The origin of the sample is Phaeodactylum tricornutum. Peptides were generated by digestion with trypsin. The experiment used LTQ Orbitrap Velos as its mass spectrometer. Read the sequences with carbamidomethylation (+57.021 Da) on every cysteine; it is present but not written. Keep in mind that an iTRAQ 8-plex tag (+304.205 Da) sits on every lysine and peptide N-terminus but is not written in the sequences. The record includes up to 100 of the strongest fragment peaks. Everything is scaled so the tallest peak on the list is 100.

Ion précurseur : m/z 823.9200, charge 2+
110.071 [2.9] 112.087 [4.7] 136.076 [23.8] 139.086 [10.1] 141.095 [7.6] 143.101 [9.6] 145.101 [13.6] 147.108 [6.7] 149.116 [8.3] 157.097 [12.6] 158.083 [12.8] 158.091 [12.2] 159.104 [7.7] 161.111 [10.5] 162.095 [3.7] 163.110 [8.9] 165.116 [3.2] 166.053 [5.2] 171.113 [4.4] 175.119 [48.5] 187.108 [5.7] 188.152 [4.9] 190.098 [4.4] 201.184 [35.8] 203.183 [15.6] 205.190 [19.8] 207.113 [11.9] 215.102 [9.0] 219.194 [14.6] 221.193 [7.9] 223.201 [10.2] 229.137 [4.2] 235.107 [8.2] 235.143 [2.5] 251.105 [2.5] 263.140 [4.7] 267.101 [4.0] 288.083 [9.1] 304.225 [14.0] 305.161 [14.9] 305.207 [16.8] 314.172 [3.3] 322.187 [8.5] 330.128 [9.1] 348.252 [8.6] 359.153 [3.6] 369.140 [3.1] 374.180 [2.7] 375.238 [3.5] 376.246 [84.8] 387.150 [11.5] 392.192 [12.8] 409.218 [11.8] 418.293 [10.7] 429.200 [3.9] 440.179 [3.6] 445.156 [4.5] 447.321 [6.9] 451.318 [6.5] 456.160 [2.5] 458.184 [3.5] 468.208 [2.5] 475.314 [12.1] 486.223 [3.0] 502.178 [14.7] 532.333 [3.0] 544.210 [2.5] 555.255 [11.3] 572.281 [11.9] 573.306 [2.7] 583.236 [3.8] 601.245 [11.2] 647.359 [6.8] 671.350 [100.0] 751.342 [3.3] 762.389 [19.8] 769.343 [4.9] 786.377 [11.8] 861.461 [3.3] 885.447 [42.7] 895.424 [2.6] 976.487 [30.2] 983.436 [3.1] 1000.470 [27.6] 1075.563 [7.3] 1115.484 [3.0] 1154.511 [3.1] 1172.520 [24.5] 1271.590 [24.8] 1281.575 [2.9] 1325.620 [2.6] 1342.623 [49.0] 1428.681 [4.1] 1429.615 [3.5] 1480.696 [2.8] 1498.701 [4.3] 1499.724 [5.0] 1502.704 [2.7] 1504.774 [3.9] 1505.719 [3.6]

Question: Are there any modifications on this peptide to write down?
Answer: No modifications to list.

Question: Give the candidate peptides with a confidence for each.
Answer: AVGDDVDVYSFR
Probability: 99%

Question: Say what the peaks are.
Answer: 175.119 -> y1 +R, 322.187 -> y2 +F, 409.218 -> y3 +S, 572.281 -> y4 +Y, 671.350 -> y5 +V, 786.377 -> y6 +D, 885.447 -> y7 +V, 1000.470 -> y8 +D, 1172.520 -> y10 +GD, 1271.590 -> y11 +V, 376.246 -> b1 +A, 475.314 -> b2 +V, 532.333 -> b3 +G, 647.359 -> b4 +D, 762.389 -> b5 +D, 861.461 -> b6 +V, 976.487 -> b7 +D, 1075.563 -> b8 +V, 158.091 -> y1-NH3, 305.161 -> y2-NH3, 392.192 -> y3-NH3, 555.255 -> y4-NH3, 769.343 -> y6-NH3, 983.436 -> y8-NH3, 1154.511 -> y10-H2O, 348.252 -> a1, 447.321 -> a2, 157.097 -> internal VG, 187.108 -> internal DV-CO, 207.113 -> internal SF-CO, 215.102 -> internal DV, 235.107 -> internal SF, 235.143 -> internal VY-CO, 263.140 -> internal VY, 288.083 -> internal GDD, 314.172 -> internal VDV, 330.128 -> internal DDV, 387.150 -> internal VGDD, 429.200 -> internal DVDV, 445.156 -> internal DDVD, 112.087 -> imm(R-NH3), 136.076 -> imm(Y)

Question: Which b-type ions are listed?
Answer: b1, b2, b3, b4, b5, b6, b7 and b8.

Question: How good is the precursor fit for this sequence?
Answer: Theoretical m/z = 823.9200, thus error = 0.0 ppm.

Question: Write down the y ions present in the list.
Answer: y1, y2, y3, y4, y5, y6, y7, y8, y10 and y11.

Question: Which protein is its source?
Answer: Thioredoxin domain-containing protein (PTTT1_LOCUS42980, A0A8J9TVJ6), residues 65 to 76.